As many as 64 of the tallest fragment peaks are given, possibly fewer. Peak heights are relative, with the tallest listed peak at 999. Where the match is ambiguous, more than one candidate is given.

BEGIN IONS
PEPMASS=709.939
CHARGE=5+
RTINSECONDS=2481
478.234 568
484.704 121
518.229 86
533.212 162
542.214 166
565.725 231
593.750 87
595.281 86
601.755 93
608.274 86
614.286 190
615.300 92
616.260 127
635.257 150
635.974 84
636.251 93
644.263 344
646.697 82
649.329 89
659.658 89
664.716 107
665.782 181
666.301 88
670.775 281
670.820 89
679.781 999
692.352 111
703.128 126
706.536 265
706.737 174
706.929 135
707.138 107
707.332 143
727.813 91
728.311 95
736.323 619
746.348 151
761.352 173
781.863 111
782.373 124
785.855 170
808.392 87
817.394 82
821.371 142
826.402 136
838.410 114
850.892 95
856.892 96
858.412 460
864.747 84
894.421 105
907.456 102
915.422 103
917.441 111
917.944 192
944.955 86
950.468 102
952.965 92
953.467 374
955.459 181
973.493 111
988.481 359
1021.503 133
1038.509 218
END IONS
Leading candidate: EVHGYHMNDFGAIVAAASLAHDIGNPPFGHSGEK (almost certain)
Modified residues: none | Molecular formula: C157H229N45O48S | Calculated monoisotopic mass: 3544.6582 Da | Explained intensity: 63% | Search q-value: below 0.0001 | Observed mass: 3544.659 Da | Order not fixed by the main ion series: E1-N8, F10-G11, H21-G24, G29-K34
Interpreted peaks: 679.781 = b12^2+, 736.323 = b13^2+, 478.234 = y9^2+, 858.412 = y8, 988.481 = y20^2+, 644.263 = b11^2+, 670.775 = b12-18^2+, 706.536 = parent-17^5+, 917.944 = y18^2+ isotope, 614.286 = y6, 955.459 = y9, 706.737 = parent-17^5+ isotope, 761.352 = y7, 785.855 = b14^2+, 542.214 = b9^2+, 533.212 = b9-18^2+, 746.348 = y14^2+, 635.257 = b11-18^2+, 821.371 = b15^2+, 826.402 = b24^3+, 484.704 = b8^2+, 838.410 = y16^2+, 692.352 = y21^3+, 781.863 = y15^2+, 917.441 = y18^2+, 856.892 = b16^2+, 728.311 = b13-17^2+ isotope, 952.965 = y19^2+, 727.813 = b13-17^2+, 595.281 = b17^3+

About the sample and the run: Sampled organism(s): Flavobacterium sp. F52. The protein sample was treated with trypsin for digestion. Instrument of acquisition: Orbitrap Fusion.